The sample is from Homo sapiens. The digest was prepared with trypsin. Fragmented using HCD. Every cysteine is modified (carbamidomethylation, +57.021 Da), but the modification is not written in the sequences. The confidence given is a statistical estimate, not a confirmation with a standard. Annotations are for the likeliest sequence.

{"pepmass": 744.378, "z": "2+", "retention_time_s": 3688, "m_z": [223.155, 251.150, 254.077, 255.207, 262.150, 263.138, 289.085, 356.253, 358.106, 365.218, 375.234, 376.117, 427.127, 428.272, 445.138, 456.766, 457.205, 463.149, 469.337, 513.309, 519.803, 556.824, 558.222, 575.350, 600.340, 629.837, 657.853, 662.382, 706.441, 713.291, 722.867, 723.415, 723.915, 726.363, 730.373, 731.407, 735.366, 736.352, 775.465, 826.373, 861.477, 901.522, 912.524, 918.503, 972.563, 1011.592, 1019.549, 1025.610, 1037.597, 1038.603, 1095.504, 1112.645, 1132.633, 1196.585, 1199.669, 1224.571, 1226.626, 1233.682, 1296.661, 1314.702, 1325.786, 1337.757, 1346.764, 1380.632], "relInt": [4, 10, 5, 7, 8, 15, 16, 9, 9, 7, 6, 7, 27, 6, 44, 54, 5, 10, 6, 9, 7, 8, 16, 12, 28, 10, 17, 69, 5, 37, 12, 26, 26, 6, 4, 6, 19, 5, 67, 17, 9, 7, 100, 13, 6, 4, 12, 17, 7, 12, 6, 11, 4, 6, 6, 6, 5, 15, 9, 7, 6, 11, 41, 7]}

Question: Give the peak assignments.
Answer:
y(2) +SR	262.150
y(3) +I	375.234
y(5) +SL	575.350
y(6) +S	662.382
y(7) +L	775.465
y(8) +H	912.524
y(8) 2+	456.766
y(9) +I	1025.610
y(9) 2+	513.309
y(10) +S	1112.645
y(10) 2+	556.824
y(11) +S	1199.669
y(11) 2+	600.340
y(12) +D	1314.702
y(12) 2+	657.853
b(2) +[+42.0106]-MD	289.085
b(3) +S	376.117
b(4) +S	463.149
b(6) +IH	713.291
b(7) +L	826.373
b(8) 2+ +S	457.205
b(3)-H2O	358.106
b(4)-H2O	445.138
b(5)-H2O	558.222
b(10)-H2O	1095.504
precursor-H2O 2+	735.366
int IH-CO	223.155
int IH	251.150

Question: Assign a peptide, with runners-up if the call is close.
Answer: [+42.0106]-MDSSIHLSSLISR
Match confidence: 99%

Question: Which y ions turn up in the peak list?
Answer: y2, y3, y5, y6, y7, y8, y9, y10, y11 and y12.